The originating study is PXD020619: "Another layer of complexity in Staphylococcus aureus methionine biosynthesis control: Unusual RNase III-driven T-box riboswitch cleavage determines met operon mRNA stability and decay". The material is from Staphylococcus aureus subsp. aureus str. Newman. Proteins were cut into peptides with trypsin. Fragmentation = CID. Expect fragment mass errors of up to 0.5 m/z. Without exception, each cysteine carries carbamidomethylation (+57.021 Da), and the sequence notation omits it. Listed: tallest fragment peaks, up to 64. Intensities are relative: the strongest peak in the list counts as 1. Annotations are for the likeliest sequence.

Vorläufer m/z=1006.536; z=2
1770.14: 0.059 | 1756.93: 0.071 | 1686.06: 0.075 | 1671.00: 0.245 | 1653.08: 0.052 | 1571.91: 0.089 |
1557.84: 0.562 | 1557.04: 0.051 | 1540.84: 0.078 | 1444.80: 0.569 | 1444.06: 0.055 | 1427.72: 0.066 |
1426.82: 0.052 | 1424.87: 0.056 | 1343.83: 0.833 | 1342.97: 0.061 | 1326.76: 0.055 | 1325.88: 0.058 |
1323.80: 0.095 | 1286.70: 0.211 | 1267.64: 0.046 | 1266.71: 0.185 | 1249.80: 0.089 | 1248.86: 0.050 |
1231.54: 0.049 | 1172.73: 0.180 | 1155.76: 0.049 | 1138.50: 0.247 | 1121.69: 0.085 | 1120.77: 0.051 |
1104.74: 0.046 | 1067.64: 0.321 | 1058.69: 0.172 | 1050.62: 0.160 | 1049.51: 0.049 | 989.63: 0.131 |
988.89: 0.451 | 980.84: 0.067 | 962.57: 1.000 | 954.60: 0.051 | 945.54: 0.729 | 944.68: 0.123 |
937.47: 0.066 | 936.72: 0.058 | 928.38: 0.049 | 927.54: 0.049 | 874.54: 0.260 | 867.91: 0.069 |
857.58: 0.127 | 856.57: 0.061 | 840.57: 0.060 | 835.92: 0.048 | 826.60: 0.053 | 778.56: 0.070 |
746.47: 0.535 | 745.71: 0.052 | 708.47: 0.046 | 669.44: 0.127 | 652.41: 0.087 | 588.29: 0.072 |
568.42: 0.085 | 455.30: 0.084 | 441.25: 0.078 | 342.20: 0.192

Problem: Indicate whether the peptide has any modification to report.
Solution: Yes, the peptide carries a heavy SILAC label on K19.

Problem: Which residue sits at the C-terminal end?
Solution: Lysine (K).

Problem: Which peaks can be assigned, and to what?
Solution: y4 at 441.25, y5 at 588.29, y7 at 746.47, y8 at 874.54, y9 at 945.54, y10 at 1058.69, y11 at 1172.73, y12 at 1286.70, y13 at 1343.83, y14 at 1444.80, y15 at 1557.84, y16 at 1671.00, y17 at 1770.14, b3 at 342.20, b4 at 455.30, b5 at 568.42, b6 at 669.44, b8 at 840.57, b9 at 954.60, b10 at 1067.64, b12 at 1266.71, b13 at 1323.80, b14 at 1424.87, b15 at 1571.91, b16 at 1686.06, b17 at 1756.93, y8-H2O at 856.57, y8-NH3 at 857.58, y9-H2O at 927.54, y11-NH3 at 1155.76, y13-H2O at 1325.88, y14-H2O at 1426.82, y14-NH3 at 1427.72, y15-NH3 at 1540.84, y16-H2O at 1653.08, b6-NH3 at 652.41, b7-H2O at 708.47, b9-NH3 at 937.47, b10-H2O at 1049.51, b10-NH3 at 1050.62, b11-H2O at 1120.77, b11-NH3 at 1121.69, b12-H2O at 1248.86, b12-NH3 at 1249.80, b12 13C at 1267.64

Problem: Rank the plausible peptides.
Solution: NQVILTGNNIAQGTFNATK(+8.01) (0.99)